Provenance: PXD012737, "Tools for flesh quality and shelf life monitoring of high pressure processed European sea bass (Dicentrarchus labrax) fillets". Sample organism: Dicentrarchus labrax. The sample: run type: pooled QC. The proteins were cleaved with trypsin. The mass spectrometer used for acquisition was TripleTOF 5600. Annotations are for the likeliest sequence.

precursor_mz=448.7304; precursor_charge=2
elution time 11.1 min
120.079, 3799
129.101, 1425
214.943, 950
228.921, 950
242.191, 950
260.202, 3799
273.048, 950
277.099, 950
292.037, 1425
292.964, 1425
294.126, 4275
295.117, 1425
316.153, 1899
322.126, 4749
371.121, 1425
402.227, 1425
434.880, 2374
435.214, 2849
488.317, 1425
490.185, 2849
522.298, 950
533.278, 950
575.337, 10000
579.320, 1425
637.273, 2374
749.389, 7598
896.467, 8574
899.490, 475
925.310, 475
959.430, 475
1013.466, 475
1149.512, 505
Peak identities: y2 +LK (260.202) | y4 +LD (488.317) | y5 +S (575.337) | y6 +C(pam) (749.389) | b2 +FC(pam) (322.126) | b5 +SLD (637.273) | y2-H2O (242.191) | a2 (294.126) | precursor (896.467) | SLD internal (316.153) | imm F (120.079)
Possible identities:
1) FC(pam)SLDLK: 90%
Molecular formula: C40H65N9O12S
Calculated monoisotopic mass: 895.4473 Da
Mass error: -1.2 ppm
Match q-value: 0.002
Protein: Glycogen debranching enzyme (agla, A0A8C4DB78)
Residues: 92-98
Species: Dicentrarchus labrax
Order taken from the database: L4-D5, L6-K7